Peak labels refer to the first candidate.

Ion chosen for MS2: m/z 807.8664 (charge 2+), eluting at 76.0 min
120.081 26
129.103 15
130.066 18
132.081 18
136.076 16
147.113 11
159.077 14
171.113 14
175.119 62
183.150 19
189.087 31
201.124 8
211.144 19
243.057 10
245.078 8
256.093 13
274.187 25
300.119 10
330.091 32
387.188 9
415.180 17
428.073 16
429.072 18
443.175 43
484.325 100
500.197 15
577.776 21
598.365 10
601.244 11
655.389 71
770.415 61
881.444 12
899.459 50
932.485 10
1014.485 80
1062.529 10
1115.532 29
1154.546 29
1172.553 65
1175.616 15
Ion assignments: internal GT (159.08), internal LG (171.11), y1 (175.12), internal PL-CO (183.15), internal PL (211.14), internal DE (245.08), y2 (274.19), b2 (330.09), internal LGTD (387.19), a3 (415.18), b3 (443.18), y4 (484.33), b4 (500.20), y11-H2O(2+) (577.78), y5 (598.37), b5 (601.24), y6 (655.39), y7 (770.42), y8-H2O (881.44), y8 (899.46), y9 (1014.49), y10 (1115.53), y11-H2O (1154.55), y11 (1172.55)
Putative peptide: C[Pyro-carbamidomethyl]WLGTDEDGNPLVR
Confidence: 0.75

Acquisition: Organism: Actinia fragacea. Conditions of this sample: extract: SDT buffer protein extract, trypsin digest. Proteolytic enzyme: trypsin. Note that the data were acquired on Q Exactive HF with HCD fragmentation.